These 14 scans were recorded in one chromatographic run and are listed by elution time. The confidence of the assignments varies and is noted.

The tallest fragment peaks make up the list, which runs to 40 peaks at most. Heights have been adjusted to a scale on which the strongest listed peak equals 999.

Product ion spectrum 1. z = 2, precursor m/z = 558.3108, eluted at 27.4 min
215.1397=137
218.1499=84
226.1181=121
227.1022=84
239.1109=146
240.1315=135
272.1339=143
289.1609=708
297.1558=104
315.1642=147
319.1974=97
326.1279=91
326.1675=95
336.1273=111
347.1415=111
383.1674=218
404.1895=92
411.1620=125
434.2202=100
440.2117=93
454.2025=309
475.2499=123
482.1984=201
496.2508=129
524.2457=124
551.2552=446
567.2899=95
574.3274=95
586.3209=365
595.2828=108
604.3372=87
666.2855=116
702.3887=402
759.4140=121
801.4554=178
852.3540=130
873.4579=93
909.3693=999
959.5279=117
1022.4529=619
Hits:
- GVSAVGQVVSGR (90%)
Peak assignments: b3-H2O at 226.1181, b4-H2O at 297.1558, b4 at 315.1642, y7 at 702.3887, y8 at 801.4554, y10 at 959.5279

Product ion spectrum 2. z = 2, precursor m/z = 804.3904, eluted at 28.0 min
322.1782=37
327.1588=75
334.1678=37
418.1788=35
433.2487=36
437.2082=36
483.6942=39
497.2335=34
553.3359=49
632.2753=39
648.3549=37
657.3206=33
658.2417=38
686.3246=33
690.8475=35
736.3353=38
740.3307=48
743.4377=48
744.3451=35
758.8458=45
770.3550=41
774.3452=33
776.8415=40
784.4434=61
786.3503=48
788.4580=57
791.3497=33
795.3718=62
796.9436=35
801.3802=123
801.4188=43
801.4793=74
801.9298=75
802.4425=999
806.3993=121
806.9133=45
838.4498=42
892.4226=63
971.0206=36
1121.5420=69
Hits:
- LSGASATQEDSSLVDK (60%)
Peak assignments: y6 at 648.3549, parent-H2O++ at 795.3718, y8 at 892.4226, y10 at 1121.5420

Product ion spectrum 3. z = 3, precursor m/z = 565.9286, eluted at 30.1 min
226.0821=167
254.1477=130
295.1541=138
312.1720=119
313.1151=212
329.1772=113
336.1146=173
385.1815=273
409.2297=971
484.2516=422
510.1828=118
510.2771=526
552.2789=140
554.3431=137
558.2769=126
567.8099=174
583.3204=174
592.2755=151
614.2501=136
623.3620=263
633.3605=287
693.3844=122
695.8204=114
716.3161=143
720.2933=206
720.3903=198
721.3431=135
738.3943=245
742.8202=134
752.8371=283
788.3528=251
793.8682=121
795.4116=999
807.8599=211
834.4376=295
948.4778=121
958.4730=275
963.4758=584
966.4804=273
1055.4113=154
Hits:
- QNSSFSSYGDLTPHR (99%)
Peak assignments: b2-NH3 at 226.0821, y2-NH3 at 295.1541, b3-NH3 at 313.1151, y3 at 409.2297, y4 at 510.2771, y5 at 623.3620, b7-H2O at 720.2933, y6 at 738.3943, y7 at 795.4116, y8 at 958.4730, b10-H2O at 1055.4113

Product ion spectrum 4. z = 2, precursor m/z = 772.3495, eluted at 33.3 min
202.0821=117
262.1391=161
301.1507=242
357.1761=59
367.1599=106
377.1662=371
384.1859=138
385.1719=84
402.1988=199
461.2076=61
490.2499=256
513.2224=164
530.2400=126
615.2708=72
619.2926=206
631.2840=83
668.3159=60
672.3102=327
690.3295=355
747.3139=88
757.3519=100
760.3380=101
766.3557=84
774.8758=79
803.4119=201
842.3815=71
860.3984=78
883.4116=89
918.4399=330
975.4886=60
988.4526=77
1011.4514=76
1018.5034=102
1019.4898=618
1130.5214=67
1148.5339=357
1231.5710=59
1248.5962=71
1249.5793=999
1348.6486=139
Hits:
- AEPSFESGASFGETK (90%)
Peak assignments: a4 at 357.1761, b4-H2O at 367.1599, b4 at 385.1719, y12-NH3++ at 615.2708, y6 at 668.3159, y13++ at 672.3102, y9 at 883.4116

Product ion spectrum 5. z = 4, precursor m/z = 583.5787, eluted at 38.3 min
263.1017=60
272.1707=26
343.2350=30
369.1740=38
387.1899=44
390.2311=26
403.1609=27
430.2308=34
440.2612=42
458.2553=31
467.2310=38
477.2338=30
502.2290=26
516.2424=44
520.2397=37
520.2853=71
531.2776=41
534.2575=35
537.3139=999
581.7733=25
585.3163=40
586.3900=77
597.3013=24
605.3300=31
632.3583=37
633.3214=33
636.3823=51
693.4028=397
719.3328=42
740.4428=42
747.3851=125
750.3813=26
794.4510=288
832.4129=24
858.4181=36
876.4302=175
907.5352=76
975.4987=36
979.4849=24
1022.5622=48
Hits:
- LEHSPVSPLNDVVSTGITLKPK (60%)
Peak assignments: b4 at 467.2310, y5 at 586.3900, b7 at 750.3813

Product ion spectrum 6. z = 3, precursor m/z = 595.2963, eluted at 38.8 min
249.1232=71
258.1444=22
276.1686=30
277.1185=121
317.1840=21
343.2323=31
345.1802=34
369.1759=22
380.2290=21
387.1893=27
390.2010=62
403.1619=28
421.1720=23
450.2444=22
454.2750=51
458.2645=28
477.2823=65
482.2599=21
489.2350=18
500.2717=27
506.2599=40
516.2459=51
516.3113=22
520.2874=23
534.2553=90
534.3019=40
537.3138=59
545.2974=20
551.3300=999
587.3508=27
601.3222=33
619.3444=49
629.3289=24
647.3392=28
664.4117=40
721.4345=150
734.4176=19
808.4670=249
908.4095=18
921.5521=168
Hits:
- YELEKEEEFAEIVR (60%)
Peak assignments: y4 at 516.3113, y5 at 587.3508, y6 at 734.4176

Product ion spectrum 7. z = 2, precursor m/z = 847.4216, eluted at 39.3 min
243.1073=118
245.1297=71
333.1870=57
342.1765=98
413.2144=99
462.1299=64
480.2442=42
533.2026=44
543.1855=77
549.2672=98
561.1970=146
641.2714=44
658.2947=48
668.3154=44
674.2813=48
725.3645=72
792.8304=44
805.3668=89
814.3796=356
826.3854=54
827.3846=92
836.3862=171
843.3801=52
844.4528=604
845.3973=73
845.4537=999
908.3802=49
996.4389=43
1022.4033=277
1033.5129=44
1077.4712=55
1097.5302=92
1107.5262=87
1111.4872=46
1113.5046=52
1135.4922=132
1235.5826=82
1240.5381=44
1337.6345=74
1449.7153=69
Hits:
- MILTQDEM[Oxidation]EEVVLK (60%)
Peak assignments: b2 at 245.1297, y12++ at 725.3645, y9 at 1107.5262, y10 at 1235.5826, y12 at 1449.7153

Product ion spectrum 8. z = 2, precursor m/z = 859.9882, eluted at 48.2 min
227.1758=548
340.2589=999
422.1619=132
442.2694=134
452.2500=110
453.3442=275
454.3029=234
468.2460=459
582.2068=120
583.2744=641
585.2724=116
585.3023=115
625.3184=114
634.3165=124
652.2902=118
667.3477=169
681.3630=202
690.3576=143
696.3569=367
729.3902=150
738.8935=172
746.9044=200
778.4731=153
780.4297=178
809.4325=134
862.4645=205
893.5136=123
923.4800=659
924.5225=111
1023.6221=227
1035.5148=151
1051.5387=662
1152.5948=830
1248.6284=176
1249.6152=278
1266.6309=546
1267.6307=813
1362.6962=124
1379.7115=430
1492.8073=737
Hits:
- LILLNTQNLIDGYTK (99%)
Peak assignments: b2 at 227.1758, b3 at 340.2589, int LLNT at 442.2694, b4 at 453.3442, int ILLN at 454.3029, y4 at 468.2460, y5 at 583.2744, y11-NH3++ at 625.3184, y12-H2O++ at 681.3630, y12++ at 690.3576, y6 at 696.3569, y13++ at 746.9044, b7-H2O at 778.4731, y7 at 809.4325, b8-NH3 at 893.5136, y8 at 923.4800, b9 at 1023.6221, y9 at 1051.5387, y10 at 1152.5948, y11-H2O at 1248.6284, y11-NH3 at 1249.6152, y11 at 1266.6309, y11 isotope at 1267.6307, y12-NH3 at 1362.6962, y12 at 1379.7115, y13 at 1492.8073

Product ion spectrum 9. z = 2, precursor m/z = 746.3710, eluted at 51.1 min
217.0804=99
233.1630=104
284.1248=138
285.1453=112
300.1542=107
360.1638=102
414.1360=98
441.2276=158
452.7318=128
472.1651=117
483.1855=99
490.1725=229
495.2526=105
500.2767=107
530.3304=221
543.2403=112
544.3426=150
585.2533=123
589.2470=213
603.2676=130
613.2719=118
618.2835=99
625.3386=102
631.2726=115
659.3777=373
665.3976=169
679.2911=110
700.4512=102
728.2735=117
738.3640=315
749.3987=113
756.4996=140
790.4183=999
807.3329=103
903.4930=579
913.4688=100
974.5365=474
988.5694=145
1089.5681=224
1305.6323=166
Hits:
- VSDTDAIMELIER (99%)
Peak assignments: int DT at 217.0804, b3-H2O at 284.1248, int DAI at 300.1542, y4 at 530.3304, b6 at 589.2470, y5 at 659.3777, y6 at 790.4183, y7 at 903.4930, y8 at 974.5365, y9 at 1089.5681, y11 at 1305.6323

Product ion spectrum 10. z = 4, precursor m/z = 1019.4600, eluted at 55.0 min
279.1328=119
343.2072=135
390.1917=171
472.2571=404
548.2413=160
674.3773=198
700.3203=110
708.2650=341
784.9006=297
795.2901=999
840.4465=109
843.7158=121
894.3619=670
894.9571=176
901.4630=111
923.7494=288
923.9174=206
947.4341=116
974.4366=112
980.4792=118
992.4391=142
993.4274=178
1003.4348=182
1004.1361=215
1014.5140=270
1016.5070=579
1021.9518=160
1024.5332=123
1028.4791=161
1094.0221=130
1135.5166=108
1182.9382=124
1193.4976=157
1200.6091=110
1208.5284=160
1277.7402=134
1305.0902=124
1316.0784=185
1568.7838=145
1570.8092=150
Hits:
- EIPIPDQMDIYHLSHEIEATDM[Oxidation]SSLEAVVSC[Carbamidomethyl]DEER (40%)
- EIPIPDQM[Oxidation]DIYHLSHEIEATDMSSLEAVVSC[Carbamidomethyl]DEER (20%)
Too few site-determining ions to place the modification firmly.
Peak assignments under the best match: y4 at 548.2413, y5 at 708.2650, y6 at 795.2901, y7 at 894.3619, b24+++ at 923.7494, y8 at 993.4274, b17++ at 1016.5070, b10-NH3 at 1135.5166, y10 at 1193.4976

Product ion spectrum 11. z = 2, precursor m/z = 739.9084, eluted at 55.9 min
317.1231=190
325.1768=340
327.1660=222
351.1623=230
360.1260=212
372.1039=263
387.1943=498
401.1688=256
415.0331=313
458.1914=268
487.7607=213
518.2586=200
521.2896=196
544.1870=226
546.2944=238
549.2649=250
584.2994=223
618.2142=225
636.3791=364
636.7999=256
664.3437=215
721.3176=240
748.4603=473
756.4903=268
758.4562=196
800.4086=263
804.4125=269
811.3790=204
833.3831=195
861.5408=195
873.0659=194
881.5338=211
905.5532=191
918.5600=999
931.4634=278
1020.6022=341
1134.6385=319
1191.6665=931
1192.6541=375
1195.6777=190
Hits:
- SSIGDTGLIDFLLK (90%)
Peak assignments: b4-H2O at 327.1660, y6 at 748.4603, y7 at 861.5408, y8 at 918.5600, y10 at 1134.6385, y11 at 1191.6665

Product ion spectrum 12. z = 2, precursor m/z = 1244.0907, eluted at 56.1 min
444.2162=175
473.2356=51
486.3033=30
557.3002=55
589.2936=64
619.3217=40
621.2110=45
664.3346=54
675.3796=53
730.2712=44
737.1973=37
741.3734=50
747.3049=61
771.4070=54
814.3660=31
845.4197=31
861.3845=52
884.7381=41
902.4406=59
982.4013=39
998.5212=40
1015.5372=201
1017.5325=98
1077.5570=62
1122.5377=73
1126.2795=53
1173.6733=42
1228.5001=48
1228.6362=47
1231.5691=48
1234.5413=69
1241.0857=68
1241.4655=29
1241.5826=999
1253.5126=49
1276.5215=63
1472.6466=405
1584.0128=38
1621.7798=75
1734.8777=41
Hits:
- MIGLGGLEMIPVGEGDVDDGELDR (60%)
Peak assignments: y5 at 589.2936, b8 at 771.4070, b9 at 902.4406, b10 at 1015.5372, y12 at 1276.5215, y14 at 1472.6466

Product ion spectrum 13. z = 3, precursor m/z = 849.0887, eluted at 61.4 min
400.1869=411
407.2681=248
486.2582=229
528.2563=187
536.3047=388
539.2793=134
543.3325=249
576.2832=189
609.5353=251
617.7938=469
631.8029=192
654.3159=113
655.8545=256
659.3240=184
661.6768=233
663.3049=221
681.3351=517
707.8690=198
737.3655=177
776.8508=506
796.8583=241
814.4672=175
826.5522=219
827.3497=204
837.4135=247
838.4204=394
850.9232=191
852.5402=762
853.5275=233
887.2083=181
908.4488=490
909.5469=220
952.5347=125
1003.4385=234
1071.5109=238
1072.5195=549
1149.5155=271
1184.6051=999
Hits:
- EQKEEAETFGLVIYAWDEFLK (90%)
Peak assignments: y3 at 407.2681, y4 at 536.3047, b11++ at 631.8029, b12++ at 681.3351, b7-NH3 at 827.3497, y6 at 837.4135, y7 at 908.4488, y8 at 1071.5109, b10 at 1149.5155, y9 at 1184.6051

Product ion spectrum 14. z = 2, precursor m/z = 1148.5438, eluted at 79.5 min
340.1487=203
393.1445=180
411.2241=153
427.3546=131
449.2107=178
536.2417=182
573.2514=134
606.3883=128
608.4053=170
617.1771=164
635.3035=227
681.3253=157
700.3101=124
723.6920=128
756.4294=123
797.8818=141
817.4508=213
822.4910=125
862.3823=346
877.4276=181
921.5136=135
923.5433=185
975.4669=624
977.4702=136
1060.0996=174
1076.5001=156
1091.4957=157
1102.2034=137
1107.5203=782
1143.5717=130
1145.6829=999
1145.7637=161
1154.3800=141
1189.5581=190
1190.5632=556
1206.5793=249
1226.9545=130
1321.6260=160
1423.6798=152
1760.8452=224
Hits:
- EVEFEDLIDVTEEIVQELM[Oxidation] (90%)
Peak assignments: b3-H2O at 340.1487, y4 at 536.2417, y5 at 635.3035, b7 at 862.3823, y7 at 877.4276, b8 at 975.4669, y9 at 1107.5203, b10 at 1189.5581, y10 at 1206.5793, y11 at 1321.6260, b15 at 1760.8452

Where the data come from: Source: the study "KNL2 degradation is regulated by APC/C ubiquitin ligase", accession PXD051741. Sample species: Arabidopsis thaliana. Sample conditions: extract: IgG bead affinity purification, in-gel tryptic digest. The protease used was trypsin. Acquisition was done on maXis.